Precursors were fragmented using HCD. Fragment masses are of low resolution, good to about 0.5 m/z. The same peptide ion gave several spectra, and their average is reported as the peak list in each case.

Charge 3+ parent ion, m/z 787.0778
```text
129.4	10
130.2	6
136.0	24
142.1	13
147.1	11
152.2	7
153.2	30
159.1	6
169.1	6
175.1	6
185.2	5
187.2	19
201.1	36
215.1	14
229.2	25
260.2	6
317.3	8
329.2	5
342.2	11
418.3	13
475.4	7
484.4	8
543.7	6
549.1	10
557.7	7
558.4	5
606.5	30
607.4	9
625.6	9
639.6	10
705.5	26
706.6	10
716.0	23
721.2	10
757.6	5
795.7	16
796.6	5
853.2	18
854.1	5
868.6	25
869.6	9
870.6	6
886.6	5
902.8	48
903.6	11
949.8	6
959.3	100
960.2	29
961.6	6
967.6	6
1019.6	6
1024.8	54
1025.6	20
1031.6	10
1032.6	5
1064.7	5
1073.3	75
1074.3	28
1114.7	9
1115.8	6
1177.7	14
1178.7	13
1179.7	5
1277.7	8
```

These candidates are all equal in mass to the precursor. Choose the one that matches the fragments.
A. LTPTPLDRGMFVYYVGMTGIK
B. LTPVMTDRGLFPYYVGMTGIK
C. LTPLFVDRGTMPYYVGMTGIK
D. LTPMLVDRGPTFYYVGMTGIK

D
Totals of matched b and y ions: 16 for A, 14 for B, 15 for C and 19 for D.

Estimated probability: 0.99
Peak assignments:
* 147.1 = y1
* 187.2 = a2
* 215.1 = b2
* 260.2 = y2
* 317.3 = y3
* 418.3 = y4
* 606.5 = y6
* 607.4 = y6 isotope
* 705.5 = y7
* 706.6 = y7 isotope
* 716.0 = y19^3
* 795.7 = y14^2
* 853.2 = y15^2
* 868.6 = y8
* 869.6 = y8 isotope
* 902.8 = y16^2
* 959.3 = y17^2
* 1024.8 = y18^2
* 1031.6 = y9
* 1032.6 = y9 isotope
* 1073.3 = y19^2
* 1114.7 = y20-18^2